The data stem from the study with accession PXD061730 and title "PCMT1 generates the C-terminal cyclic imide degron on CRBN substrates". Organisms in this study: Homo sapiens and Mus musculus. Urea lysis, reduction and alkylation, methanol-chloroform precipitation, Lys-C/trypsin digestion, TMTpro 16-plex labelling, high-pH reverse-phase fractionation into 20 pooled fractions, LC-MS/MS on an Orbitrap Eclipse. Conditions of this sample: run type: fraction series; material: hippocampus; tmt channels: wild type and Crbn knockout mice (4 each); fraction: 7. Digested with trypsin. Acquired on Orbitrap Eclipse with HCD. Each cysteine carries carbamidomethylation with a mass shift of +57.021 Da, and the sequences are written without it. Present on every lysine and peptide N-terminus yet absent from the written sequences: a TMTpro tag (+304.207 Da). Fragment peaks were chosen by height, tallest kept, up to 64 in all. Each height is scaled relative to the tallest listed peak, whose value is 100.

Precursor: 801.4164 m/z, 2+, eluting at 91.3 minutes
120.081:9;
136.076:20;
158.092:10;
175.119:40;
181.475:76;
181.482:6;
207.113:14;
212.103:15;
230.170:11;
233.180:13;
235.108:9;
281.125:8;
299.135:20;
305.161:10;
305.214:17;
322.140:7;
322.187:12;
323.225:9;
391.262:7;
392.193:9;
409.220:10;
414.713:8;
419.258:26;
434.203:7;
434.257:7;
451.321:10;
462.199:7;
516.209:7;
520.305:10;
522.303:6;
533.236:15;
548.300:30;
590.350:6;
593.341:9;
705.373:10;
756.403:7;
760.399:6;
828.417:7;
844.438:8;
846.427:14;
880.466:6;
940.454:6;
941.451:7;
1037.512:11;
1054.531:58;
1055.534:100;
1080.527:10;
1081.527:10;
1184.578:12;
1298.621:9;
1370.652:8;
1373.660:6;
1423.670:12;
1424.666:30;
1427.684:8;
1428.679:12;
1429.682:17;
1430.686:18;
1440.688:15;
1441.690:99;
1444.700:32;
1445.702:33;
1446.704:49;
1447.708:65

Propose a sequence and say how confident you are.
NEPNSYAISFR
Confidence: 99%

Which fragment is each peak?
175.119 → y1 +R
322.187 → y2 +F
409.220 → y3 +S
522.303 → y4 +I
593.341 → y5 +A
756.403 → y6 +Y
1054.531 → y9 +PNS
419.258 → b1 +N
548.300 → b2 +E
846.427 → b5 +PNS
1080.527 → b7 +YA
158.092 → y1-NH3
305.161 → y2-NH3
392.193 → y3-NH3
940.454 → y8-NH3
1037.512 → y9-NH3
828.417 → b5-H2O
391.262 → a1
520.305 → a2
281.125 → PNS-H2O internal
299.135 → PNS internal
322.140 → SYA internal
462.199 → PNSY internal
533.236 → PNSYA internal
120.081 → imm. F
136.076 → imm. Y
305.214 → intact tag
941.451 → y8-NH3 M+1
1081.527 → b7 M+1

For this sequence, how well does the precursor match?
+0.8 ppm, based on a calculated m/z of 801.4158.